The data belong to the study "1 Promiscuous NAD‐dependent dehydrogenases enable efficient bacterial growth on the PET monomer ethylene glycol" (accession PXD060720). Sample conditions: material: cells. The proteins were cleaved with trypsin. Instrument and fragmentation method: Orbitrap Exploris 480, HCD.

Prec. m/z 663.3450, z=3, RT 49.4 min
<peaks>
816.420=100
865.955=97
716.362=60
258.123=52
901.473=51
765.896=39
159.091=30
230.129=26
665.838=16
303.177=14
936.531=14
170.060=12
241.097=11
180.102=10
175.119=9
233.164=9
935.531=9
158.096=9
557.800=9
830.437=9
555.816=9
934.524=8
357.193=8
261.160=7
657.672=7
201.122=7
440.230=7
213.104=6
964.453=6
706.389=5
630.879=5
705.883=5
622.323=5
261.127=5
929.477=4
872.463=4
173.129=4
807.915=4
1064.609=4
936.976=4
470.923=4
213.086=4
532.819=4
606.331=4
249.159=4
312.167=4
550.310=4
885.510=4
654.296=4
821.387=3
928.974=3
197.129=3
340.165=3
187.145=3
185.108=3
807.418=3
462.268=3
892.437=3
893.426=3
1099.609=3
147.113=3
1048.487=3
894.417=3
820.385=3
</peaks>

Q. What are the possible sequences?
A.
* WAVTVTSEAGRPTISEQR (0.99)

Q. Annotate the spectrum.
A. {"175.119": "y1", "303.177": "y2", "830.437": "y7", "557.800": "y10++", "622.323": "y11++", "665.838": "y12++", "716.362": "y13++", "765.896": "y14++", "816.420": "y15++", "865.955": "y16++", "901.473": "y17++", "258.123": "b2", "357.193": "b3", "807.418": "y15-H2O++", "440.230": "b4-H2O", "230.129": "a2", "657.672": "prec-NH3+++", "173.129": "internal-VT-CO", "201.122": "internal-VT", "159.091": "imm W", "807.915": "y15-H2O++ 13C"}

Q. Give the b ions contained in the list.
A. b2 and b3.

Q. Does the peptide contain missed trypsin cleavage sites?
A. None.